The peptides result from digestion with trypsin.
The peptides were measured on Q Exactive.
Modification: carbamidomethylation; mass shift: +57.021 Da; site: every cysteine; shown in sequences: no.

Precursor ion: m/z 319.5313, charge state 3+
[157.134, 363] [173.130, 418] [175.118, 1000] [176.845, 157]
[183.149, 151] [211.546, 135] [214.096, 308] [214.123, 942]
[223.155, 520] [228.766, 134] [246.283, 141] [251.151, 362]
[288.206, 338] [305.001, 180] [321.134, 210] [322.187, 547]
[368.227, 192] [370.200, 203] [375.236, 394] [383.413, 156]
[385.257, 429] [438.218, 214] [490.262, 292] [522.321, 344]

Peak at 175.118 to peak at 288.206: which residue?
Observed difference: 113.088. Matching residue: leucine or isoleucine (L/I). Residue mass: 113.084.

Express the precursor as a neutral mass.
The value is 955.572 Da, the product of (m/z − 1.00728) and 3.

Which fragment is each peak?
157.134 a2 | 175.118 y1 | 288.206 y2 | 322.187 b3 | 368.227 y3-NH3 | 385.257 y3 | 522.321 y4

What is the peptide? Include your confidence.
ALHIHPIR
Estimated probability: 99%